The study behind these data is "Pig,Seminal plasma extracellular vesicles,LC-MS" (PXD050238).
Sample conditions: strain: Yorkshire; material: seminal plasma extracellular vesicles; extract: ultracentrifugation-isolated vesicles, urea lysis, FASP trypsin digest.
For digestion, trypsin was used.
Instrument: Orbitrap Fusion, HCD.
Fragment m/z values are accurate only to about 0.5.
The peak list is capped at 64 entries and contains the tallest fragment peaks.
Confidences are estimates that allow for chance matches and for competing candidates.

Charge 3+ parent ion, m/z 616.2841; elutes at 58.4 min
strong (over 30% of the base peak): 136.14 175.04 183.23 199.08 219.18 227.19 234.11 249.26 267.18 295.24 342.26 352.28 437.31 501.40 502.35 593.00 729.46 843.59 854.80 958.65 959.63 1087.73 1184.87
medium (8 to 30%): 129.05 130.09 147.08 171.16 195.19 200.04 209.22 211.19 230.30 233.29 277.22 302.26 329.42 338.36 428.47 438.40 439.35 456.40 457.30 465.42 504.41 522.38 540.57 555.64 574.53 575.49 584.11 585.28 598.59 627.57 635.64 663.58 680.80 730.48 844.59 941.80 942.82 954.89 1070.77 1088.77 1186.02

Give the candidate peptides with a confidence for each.
YMGLPTPEDNLDYYR (0.99)

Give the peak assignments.
136.14 (Imm-Y), 175.04 (y1), 267.18 (a2), 277.22 (b2-H2O), 295.24 (b2), 338.36 (y2), 352.28 (b3), 465.42 (b4), 501.40 (y3), 502.35 (y3 13C), 584.11 (y9-H2O++), 593.00 (y9++), 663.58 (b6), 729.46 (y5), 730.48 (y5 13C), 843.59 (y6), 844.59 (y6 13C), 958.65 (y7), 959.63 (y7 13C), 1087.73 (y8), 1088.77 (y8 13C), 1184.87 (y9), 1186.02 (y9 13C)

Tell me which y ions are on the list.
y1, y2, y3, y5, y6, y7, y8 and y9.

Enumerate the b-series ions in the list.
b2, b3, b4 and b6.

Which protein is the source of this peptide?
Dipeptidyl peptidase 4 (DPP4, P22411), residues 670 to 684; number of other genes with the same peptide: 20.